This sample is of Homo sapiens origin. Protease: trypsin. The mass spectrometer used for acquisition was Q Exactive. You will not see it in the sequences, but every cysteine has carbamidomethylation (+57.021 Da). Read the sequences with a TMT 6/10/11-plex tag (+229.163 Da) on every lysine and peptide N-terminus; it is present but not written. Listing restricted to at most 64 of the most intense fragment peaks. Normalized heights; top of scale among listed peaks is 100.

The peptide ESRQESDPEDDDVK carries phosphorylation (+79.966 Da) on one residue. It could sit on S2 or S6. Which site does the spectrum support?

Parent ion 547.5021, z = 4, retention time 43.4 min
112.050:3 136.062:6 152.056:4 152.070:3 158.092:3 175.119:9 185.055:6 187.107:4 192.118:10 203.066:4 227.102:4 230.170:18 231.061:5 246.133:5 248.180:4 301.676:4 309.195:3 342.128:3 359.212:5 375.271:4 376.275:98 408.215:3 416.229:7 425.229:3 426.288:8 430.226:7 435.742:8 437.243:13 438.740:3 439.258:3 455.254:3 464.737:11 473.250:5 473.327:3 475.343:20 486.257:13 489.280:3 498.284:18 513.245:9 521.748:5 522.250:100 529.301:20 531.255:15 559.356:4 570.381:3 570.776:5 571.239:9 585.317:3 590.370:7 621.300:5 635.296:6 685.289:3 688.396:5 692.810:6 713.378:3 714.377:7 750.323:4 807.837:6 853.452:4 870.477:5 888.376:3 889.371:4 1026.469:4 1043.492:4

Modification site S6, peptide ESRQES(+79.97)DPEDDDVK. S6 fits b3^2 at 301.676 and b5^2 at 430.226; the alternative, S2, fails to.

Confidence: 99%
Labelled peaks:
522.250  b7-H3PO4^2
376.275  y1
475.343  y2
230.170  cleaved tag
464.737  b6-H3PO4^2
571.239  b7^2
430.226  b5^2
590.370  y3
692.810  b10-H3PO4^2
807.837  b12-H3PO4^2
635.296  b9-H3PO4^2
570.776  b8-H3PO4^2
231.061  DD internal
359.212  b1
750.323  b11-H3PO4^2
227.102  PE internal
203.066  DD-CO internal
301.676  b3^2
1043.492  b7-H3PO4
585.317  b3-NH3
342.128  DPE internal
713.378  b4-NH3